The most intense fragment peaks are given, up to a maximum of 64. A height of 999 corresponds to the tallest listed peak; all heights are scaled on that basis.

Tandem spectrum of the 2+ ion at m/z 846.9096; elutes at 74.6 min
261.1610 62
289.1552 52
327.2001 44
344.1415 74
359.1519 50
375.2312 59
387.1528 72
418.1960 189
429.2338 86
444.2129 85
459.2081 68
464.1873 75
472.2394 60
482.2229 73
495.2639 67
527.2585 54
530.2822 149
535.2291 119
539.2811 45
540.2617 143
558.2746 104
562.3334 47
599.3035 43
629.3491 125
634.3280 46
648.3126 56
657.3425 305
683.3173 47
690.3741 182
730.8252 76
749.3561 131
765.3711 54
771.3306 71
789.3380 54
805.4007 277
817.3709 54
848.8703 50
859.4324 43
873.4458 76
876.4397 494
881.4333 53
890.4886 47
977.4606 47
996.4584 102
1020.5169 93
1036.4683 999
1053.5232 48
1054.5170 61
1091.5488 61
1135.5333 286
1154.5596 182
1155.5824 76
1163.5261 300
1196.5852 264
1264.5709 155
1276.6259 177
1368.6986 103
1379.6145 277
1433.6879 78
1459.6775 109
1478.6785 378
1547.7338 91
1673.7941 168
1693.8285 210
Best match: TLVDEVC[+57.0215]ADESVLSR, probability 99%
Modified residues: carbamidomethylation on C7
Formula: C69H117N19O28S
Monoisotopic mass: 1691.8036 Da
Share of listed intensity explained: 51%
Bonds covered: 9 of 14
Residues the ladder does not order: T1-L2, E10-V12, L13-R15
Labelled peaks: 1036.4683 y9; 876.4397 y8; 1478.6785 y13; 657.3425 b6; 1135.5333 y10; 805.4007 y7; 1379.6145 y12; 690.3741 y6; 1264.5709 y11; 530.2822 a5; 540.2617 b5-H2O; 629.3491 a6; 558.2746 b5; 429.2338 b4; 730.8252 y13-H2O²⁺; 344.1415 int VDE; 375.2312 y3; 817.3709 b7

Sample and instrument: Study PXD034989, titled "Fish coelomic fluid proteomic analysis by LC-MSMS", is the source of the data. Digestion protease: trypsin. Mass spectrometer: timsTOF Pro.